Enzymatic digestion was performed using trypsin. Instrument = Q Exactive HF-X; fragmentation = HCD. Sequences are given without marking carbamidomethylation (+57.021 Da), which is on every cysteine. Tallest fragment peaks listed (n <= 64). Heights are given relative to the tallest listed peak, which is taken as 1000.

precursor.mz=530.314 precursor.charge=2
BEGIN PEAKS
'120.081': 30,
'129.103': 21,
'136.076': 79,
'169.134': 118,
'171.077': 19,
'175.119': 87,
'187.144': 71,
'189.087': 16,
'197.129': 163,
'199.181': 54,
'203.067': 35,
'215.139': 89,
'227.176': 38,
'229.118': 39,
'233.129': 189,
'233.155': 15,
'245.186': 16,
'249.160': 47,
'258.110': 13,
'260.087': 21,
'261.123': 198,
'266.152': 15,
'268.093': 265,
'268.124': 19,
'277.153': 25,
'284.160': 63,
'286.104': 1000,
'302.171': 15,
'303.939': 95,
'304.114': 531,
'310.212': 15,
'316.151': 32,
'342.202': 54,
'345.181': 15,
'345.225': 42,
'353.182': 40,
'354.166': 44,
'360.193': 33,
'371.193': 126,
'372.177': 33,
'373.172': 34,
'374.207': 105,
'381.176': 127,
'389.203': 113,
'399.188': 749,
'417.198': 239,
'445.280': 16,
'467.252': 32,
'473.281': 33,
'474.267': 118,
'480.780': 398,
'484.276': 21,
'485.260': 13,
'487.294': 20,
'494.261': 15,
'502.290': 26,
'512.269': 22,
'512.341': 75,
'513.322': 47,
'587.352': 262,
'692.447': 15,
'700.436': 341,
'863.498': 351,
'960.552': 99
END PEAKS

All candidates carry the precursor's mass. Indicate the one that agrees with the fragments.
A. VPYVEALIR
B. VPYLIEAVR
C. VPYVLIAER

VPYLIEAVR, listed as B. Totals of matched b and y ions: 7 for A, 11 for B and 7 for C.

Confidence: secure, 99%
Fragment matches: y8++ = 480.780, y7 = 863.498, y6 = 700.436, y5 = 587.352, b2 = 197.129, a2 = 169.134, y4 = 474.267, int PYL = 374.207, y8 = 960.552, y1 = 175.119, immonium Y = 136.076, y3 = 345.225, b3 = 360.193, b4 = 473.281, int PYLI = 487.294, a4 = 445.280